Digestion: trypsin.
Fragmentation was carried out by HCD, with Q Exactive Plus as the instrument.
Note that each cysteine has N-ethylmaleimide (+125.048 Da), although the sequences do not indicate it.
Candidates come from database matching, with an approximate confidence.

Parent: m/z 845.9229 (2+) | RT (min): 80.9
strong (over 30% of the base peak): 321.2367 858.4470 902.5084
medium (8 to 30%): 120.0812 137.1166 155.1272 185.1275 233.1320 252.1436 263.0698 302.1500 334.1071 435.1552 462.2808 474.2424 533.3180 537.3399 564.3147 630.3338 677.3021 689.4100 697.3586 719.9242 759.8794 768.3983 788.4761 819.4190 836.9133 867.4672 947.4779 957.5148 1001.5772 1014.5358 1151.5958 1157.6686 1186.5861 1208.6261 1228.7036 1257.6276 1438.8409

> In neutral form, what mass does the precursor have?
1689.831 Da, found by subtracting 1.00728 from the m/z and multiplying the difference by 2.

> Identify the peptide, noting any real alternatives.
ATFYGHFVAGEDQIK(+8) (prob. 0.99)

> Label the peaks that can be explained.
1014.5358 is y9 | 867.4672 is y8 | 836.9133 is precursor-H2O++ | 768.3983 is y7 | 137.1166 is y1-H2O | 120.0812 is imm F | 302.1500 is b3-H2O | 1208.6261 is y11 | 155.1272 is y1 | 697.3586 is y6 | 759.8794 is y13++ | 677.3021 is b6 | 1151.5958 is y10

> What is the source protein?
Isoform A of Proline dehydrogenase 1, mitochondrial (slgA, Q04499-2), residues 174 to 188.